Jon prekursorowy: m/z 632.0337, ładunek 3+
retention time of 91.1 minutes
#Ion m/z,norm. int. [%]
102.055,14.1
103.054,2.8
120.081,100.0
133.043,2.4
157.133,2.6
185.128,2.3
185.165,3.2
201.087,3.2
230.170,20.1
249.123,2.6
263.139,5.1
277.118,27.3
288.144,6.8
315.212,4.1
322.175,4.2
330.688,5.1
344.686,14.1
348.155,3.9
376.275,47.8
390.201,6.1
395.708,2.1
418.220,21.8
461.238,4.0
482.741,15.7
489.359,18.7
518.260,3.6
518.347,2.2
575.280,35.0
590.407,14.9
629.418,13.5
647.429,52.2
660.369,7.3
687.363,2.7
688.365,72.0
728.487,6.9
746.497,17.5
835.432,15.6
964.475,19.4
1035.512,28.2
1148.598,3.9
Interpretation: [TMT6plex]-C[Carbamidomethyl]ANIFEALVGTLK[TMT6plex] [99%]
Chemical formula: C80[13C]8H146N18[15N]2O23S
Calculated mass: 1893.0800 Da
Precursor error: -0.4 ppm
Intensity explained: 86%
Bonds covered: 12 of 12
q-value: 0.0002
From protein: Costars family protein ABRACL (HECA, I3JE33)
Order taken from the database: none
Peaks accounted for: 120.081 -> F immonium | 688.365 -> b4 | 647.429 -> y4 | 376.275 -> y1 | 575.280 -> b3 | 1035.512 -> b7 | 277.118 -> int. FE | 230.170 -> intact tag | 964.475 -> b6 | 489.359 -> y2 | 746.497 -> y5 | 835.432 -> b5 | 590.407 -> y3 | 102.055 -> E immonium | 629.418 -> y4-H2O | 660.369 -> a4 | 728.487 -> y5-H2O | 390.201 -> b1 | 315.212 -> y4-H2O²⁺ | 461.238 -> b2 | 1148.598 -> b8 | 348.155 -> int. FEA | 201.087 -> int. EA | 249.123 -> int. FE-CO | 157.133 -> int. AL-CO | 133.043 -> C(cam) immonium | 185.128 -> int. AL

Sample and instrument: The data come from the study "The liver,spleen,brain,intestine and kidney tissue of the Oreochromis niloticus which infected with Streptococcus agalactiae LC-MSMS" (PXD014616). organism=Oreochromis niloticus niloticus. Sample details: fraction: 10. The digestion used trypsin. The measurements used Q Exactive as the mass spectrometer and HCD for fragmentation.